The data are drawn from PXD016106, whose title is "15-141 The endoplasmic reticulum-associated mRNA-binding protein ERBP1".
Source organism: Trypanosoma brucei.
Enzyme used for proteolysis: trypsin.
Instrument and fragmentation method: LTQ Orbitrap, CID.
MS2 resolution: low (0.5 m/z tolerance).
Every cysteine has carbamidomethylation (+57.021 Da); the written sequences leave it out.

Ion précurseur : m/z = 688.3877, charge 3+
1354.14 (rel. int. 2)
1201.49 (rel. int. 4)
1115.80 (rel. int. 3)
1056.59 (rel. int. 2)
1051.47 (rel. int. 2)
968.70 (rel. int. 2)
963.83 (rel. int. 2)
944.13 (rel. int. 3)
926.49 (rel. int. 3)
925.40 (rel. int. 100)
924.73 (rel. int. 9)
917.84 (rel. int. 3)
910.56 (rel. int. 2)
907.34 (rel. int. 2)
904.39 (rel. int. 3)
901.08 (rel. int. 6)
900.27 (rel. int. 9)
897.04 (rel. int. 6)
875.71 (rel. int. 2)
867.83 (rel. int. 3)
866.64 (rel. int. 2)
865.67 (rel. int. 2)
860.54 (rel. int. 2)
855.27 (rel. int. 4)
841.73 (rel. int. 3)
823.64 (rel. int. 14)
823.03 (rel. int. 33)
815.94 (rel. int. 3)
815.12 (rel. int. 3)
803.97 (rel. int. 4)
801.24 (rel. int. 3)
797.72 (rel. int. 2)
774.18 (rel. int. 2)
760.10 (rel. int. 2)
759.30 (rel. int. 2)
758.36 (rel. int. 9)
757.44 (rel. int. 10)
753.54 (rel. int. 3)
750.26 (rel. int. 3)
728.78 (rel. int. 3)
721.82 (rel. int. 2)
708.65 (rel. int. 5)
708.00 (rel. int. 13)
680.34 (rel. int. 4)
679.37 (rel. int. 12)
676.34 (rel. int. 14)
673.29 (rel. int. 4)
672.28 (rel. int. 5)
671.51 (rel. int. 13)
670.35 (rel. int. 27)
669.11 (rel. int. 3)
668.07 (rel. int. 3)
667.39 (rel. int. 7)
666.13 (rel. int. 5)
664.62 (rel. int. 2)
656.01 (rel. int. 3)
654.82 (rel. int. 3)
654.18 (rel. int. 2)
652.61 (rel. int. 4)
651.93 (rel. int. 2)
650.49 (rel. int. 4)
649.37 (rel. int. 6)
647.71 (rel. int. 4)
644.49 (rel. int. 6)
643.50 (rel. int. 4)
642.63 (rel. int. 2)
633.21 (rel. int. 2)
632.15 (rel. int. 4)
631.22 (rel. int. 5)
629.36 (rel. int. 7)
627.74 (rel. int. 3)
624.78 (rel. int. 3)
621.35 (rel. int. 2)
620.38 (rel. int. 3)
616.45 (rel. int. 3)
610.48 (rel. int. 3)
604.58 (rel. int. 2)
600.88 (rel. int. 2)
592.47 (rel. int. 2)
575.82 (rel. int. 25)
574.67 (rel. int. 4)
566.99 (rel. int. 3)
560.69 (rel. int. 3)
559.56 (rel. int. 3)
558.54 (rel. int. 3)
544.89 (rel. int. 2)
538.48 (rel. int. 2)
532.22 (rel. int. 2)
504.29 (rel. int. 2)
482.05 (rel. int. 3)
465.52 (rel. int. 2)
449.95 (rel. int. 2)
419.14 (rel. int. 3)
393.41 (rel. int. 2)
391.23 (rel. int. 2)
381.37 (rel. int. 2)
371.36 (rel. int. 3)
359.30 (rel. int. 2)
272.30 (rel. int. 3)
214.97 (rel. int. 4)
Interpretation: TLGFMVPALAHIAVQEPLR [0.99]
Mods: none; Calculated mass: 2062.1398 Da; Mass error: +0.7 ppm; Explained intensity: 14%; Backbone bonds with an ion: 5 of 18; Protein: Putative DEAD-box RNA helicase HEL64 (HEL64, Q26696); Position in protein: 153-171; Protein's organism: Trypanosoma brucei; Precursor neutral mass: 2062.141 Da; Order taken from the database: T1-L2, P7-R19
Identified fragments: 823.03 y15^2+ | 708.00 y13^2+ | 757.44 y14^2+ | 924.73 y17^2+ | 649.37 b6 | 419.14 b4 | 272.30 b3